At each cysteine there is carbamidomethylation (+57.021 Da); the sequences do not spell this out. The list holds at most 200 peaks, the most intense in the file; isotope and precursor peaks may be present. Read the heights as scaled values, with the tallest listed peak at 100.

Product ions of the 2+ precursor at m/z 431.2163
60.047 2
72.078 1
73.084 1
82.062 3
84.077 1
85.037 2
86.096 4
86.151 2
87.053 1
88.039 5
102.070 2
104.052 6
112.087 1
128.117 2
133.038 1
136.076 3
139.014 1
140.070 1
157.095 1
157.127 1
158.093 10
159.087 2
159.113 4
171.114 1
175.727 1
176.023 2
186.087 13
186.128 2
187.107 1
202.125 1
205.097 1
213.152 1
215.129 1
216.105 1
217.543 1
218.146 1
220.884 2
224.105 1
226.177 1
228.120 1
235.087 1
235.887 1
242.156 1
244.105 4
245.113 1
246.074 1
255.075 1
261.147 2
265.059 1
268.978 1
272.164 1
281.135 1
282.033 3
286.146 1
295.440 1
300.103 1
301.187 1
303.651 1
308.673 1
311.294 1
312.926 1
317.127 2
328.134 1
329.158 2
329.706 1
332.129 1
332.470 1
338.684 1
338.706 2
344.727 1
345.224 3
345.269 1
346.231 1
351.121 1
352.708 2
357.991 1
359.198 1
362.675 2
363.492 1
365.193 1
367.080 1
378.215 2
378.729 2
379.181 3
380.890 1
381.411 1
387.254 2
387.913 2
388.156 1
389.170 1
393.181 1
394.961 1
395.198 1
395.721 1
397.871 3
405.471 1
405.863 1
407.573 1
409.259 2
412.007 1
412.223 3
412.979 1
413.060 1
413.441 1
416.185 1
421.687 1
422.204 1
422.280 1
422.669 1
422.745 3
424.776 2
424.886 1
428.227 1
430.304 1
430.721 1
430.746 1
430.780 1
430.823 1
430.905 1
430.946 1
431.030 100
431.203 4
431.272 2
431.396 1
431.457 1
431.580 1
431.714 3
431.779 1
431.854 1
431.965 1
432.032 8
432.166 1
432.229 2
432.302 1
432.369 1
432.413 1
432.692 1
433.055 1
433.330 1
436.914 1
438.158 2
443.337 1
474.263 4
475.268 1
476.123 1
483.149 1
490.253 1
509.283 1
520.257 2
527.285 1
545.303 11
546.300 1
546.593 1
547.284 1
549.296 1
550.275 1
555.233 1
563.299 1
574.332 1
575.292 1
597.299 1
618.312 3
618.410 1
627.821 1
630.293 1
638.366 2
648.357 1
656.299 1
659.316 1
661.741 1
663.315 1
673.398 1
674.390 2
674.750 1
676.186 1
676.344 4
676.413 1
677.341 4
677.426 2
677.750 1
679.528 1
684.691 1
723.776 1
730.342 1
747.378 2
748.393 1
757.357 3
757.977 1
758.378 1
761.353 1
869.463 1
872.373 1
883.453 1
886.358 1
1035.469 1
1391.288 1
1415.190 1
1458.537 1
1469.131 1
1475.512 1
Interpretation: NAMAELGR
Confidence: very high
Mods: none
Molecular formula: C34H60N12O12S
Calculated mass: 860.4174 Da
Mass error: +0.7 ppm
Intensity explained: 17%
Source protein: uracil phosphoribosyltransferase (L484_016969, W9QG49)
Protein positions: 110-117
Measured neutral mass: 860.418 Da
Marked peaks:
ion	m/z
immonium L/I	86.096
immonium M	104.052
immonium R-NH3	112.087
a2+	158.093
b2+	186.087
b3-NH3+	300.103
b3+	317.127
internal-MAE	332.129
y3+	345.224
y4+	474.263
y4+ 13C	475.268
y5+	545.303
b6+	630.293
y6-NH3+	659.316
y6+	676.344
y7+	747.378

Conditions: Organism of origin: Morus alba. Recorded for this sample: material: suspension culture cells; extract: total protein, phenol extraction, tryptic digest. Digestion protease: trypsin. How were the spectra acquired? On 6550 iFunnel Q-TOF LC/MS, using CID.